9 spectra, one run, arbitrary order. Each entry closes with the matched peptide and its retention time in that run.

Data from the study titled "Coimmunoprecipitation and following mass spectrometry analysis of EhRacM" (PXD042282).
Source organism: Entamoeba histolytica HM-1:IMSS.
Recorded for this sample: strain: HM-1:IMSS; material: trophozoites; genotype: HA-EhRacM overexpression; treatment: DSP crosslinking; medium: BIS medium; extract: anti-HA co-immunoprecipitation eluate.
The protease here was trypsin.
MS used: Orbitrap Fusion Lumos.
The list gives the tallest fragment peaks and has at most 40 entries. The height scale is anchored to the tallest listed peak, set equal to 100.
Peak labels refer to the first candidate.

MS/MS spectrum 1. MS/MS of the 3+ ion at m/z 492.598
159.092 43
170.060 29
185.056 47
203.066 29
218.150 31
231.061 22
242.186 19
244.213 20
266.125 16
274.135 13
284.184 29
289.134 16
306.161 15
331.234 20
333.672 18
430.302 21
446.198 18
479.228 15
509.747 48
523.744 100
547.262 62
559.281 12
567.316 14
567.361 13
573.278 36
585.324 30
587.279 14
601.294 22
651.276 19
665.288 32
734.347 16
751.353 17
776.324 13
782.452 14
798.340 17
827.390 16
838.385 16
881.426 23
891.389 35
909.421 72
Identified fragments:
218.15 → y(2)+
274.14 → b(4)++
284.18 → y(5)++
331.23 → y(3)+
430.30 → y(4)+
523.74 → b(9)++
547.26 → b(4)+
567.36 → y(5)+
573.28 → b(10)++
751.35 → b(6)+
782.45 → y(8)+
838.39 → b(7)+
881.43 → a(8)+
909.42 → b(8)+
Peptide candidates:
* FRQDFGSAHVIAK, probability 99%
Probable second peptide in the scan: DDLKLPEGEM(ox)GQK/3 at m/z 492.57, with b(2)+ 231.06, y(4)+ 479.23, b(5)+ 585.32, y(6)+ 665.29, y(8)+ 891.39
Retention time: 39.8 min

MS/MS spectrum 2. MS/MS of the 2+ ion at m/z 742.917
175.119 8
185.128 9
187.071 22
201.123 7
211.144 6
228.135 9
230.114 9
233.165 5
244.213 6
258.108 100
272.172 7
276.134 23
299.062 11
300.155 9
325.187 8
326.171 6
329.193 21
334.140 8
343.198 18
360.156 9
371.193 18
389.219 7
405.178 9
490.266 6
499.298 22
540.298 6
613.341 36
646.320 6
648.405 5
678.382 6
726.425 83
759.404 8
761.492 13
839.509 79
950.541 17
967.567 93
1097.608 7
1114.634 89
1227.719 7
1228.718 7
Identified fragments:
175.12 → y(1)+
185.13 → int AL
187.07 → b(2)+
228.14 → int LN
230.11 → a(3)+
258.11 → b(3)+
272.17 → y(2)+
276.13 → int FQ
300.16 → int DAL
325.19 → int GLGP
329.19 → y(3)+
343.20 → a(4)+
371.19 → b(4)+
389.22 → int LFQ
499.30 → y(5)+
613.34 → y(6)+
646.32 → b(6)+
726.43 → y(7)+
759.40 → b(7)+
839.51 → y(8)+
950.54 → y(9)-NH3+
967.57 → y(9)+
1097.61 → y(10)-NH3+
1114.63 → y(10)+
1227.72 → y(11)+
1228.72 → y(11)+ isotope
Peptide candidates:
* ADALFQILNGLGPR, probability 99%
Retention time: 86.8 min

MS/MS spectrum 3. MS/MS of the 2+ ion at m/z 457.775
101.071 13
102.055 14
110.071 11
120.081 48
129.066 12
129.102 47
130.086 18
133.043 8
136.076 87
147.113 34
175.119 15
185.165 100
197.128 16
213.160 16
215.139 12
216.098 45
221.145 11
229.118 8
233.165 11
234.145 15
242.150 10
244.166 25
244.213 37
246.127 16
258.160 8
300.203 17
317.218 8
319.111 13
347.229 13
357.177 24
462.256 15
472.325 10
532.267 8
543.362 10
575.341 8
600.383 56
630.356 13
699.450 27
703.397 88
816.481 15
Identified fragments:
175.12 → y(1)+
216.10 → b(2)+
472.33 → y(4)+
543.36 → y(5)+
600.38 → y(6)+
699.45 → y(7)+
Peptide candidates:
* TNVGALLAR, probability 99%
Retention time: 51.6 min

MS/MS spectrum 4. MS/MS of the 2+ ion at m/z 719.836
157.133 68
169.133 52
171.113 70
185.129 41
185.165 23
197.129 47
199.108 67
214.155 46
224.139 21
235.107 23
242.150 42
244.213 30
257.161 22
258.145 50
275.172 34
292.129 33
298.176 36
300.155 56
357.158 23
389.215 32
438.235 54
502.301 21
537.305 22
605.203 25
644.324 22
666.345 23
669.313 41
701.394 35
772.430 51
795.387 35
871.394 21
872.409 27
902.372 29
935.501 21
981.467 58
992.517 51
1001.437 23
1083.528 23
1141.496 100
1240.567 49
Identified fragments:
169.13 → int PV-CO
171.11 → a(2)+
197.13 → int PV
199.11 → b(2)+
257.16 → y(2)-H2O+
258.15 → y(2)-NH3+
275.17 → y(2)+
292.13 → int YQ
298.18 → b(3)+
357.16 → int PVC(cam)
438.24 → y(3)+
537.31 → y(4)+
605.20 → int C(cam)WEE
666.35 → y(5)+
669.31 → y(10)++
795.39 → y(6)+
902.37 → b(7)+
981.47 → y(7)+
1001.44 → b(8)+
1141.50 → y(8)+
1240.57 → y(9)+
Peptide candidates:
* TPVC(cam)WEEVYQK, probability 99%
Probable second peptide in the scan: LADFGYAAQLNQK/2 at m/z 719.87, with b(2)+ 185.13, b(3)+ 300.16, y(3)+ 389.22, y(4)+ 502.30, y(6)+ 701.39, y(7)+ 772.43, y(8)+ 935.50, y(9)+ 992.52
Retention time: 58.7 min

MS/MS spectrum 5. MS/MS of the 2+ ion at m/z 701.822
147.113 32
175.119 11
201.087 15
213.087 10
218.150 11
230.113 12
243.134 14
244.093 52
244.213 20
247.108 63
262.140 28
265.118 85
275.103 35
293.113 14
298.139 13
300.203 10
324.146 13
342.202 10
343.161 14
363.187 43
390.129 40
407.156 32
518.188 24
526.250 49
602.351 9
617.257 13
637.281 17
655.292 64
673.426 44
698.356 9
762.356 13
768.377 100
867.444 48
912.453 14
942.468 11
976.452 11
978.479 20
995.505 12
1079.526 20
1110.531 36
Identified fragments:
147.11 → y(1)+
243.13 → int IE
244.09 → int DQ
262.14 → y(2)+
265.12 → a(2)+
275.10 → b(2)-H2O+
293.11 → b(2)+
342.20 → int VIE
343.16 → int DQV
363.19 → y(3)+
390.13 → b(3)-H2O+
407.16 → int YDQ
518.19 → b(4)-H2O+
526.25 → y(4)+
617.26 → b(5)-H2O+
637.28 → y(5)-H2O+
655.29 → y(5)+
768.38 → y(6)+
867.44 → y(7)+
978.48 → y(8)-NH3+
995.51 → y(8)+
1110.53 → y(9)+
Peptide candidates:
* EYDQVIEYTDK, probability 99%
Retention time: 51.0 min

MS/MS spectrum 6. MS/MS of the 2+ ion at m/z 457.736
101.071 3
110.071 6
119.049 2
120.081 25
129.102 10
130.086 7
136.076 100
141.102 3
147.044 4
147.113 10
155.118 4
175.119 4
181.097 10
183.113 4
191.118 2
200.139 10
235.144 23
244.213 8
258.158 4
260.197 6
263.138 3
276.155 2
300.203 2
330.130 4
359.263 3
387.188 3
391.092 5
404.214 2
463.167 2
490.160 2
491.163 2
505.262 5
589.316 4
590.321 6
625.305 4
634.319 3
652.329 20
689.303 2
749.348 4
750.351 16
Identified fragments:
101.07 → immonium Q
120.08 → immonium F
129.10 → y(1)-H2O+
130.09 → y(1)-NH3+
136.08 → immonium Y
147.11 → y(1)+
235.14 → a(2)+
263.14 → b(2)+
276.16 → y(2)+
387.19 → y(3)-NH3+
404.21 → y(3)+
505.26 → y(4)+
634.32 → y(5)-H2O+
652.33 → y(5)+
750.35 → b(6)-H2O+
Peptide candidates:
* YVFTQEK, probability 99%
Retention time: 37.8 min

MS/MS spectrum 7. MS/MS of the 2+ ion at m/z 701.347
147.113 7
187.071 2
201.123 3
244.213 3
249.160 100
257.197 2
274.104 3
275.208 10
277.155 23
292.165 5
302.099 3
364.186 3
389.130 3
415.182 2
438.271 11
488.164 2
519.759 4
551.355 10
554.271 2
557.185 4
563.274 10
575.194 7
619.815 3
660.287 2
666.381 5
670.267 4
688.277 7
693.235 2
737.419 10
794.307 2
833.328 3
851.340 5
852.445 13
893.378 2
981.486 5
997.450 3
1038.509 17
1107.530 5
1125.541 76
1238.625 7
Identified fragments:
147.11 → y(1)+
187.07 → int GE
201.12 → int LS
249.16 → a(2)+
257.20 → y(2)-H2O+
274.10 → int SGE
275.21 → y(2)+
277.16 → b(2)+
292.17 → int YK
302.10 → int GED
364.19 → b(3)+
389.13 → int SGED
415.18 → int DADL
438.27 → y(3)+
519.76 → y(9)++
551.36 → y(4)+
554.27 → y(10)-H2O++
563.27 → y(10)++
619.82 → y(11)++
666.38 → y(5)+
737.42 → y(6)+
833.33 → b(8)-H2O+
851.34 → b(8)+
852.45 → y(7)+
981.49 → y(8)+
1038.51 → y(9)+
1107.53 → y(10)-H2O+
1125.54 → y(10)+
1238.63 → y(11)+
Peptide candidates:
* YLSGEDADLYKK, probability 99%
Retention time: 40.9 min

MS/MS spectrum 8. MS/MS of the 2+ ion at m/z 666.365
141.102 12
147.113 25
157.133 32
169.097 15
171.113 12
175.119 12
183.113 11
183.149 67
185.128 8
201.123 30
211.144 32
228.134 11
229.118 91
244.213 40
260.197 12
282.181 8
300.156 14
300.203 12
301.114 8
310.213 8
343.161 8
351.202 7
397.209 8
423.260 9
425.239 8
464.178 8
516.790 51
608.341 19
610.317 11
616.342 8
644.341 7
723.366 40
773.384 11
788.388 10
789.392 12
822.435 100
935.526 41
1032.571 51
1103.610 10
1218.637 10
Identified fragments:
141.10 → int AP-CO
147.11 → y(1)+
169.10 → int AP
183.15 → int PI-CO
201.12 → a(2)+
211.14 → int PI
229.12 → b(2)+
260.20 → y(2)+
282.18 → int API
300.16 → b(3)+
301.11 → int DNA
310.21 → int PIV
397.21 → b(4)+
423.26 → y(3)+
425.24 → int PIVD
464.18 → int DNAY
516.79 → y(9)++
608.34 → y(5)+
610.32 → int PIVDNA
723.37 → y(6)+
822.44 → y(7)+
935.53 → y(8)+
1032.57 → y(9)+
1103.61 → y(10)+
1218.64 → y(11)+
Peptide candidates:
* LDAPIVDNAYIK, probability 99%
Retention time: 62.5 min

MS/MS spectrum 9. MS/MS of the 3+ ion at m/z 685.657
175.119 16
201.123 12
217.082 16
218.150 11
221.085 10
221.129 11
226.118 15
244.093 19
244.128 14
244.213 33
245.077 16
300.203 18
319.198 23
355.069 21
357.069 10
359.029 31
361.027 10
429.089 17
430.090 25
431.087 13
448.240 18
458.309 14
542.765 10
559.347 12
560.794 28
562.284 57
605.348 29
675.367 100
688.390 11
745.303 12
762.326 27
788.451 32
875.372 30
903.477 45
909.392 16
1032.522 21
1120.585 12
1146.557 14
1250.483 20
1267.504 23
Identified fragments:
201.12 → y(2)-NH3+
217.08 → int TD
218.15 → y(2)+
226.12 → b(2)-H2O+
244.09 → int NE
244.13 → b(2)+
245.08 → int ED
319.20 → y(3)+
448.24 → y(4)+
562.28 → y(5)+
675.37 → y(6)+
745.30 → b(7)-NH3+
762.33 → b(7)+
788.45 → y(7)+
903.48 → y(8)+
909.39 → b(8)+
1032.52 → y(9)+
1146.56 → y(10)+
1250.48 → b(11)-NH3+
1267.50 → b(11)+
Peptide candidates:
* DKTDTSNFNEDIINETAK, probability 99%
Retention time: 54.4 min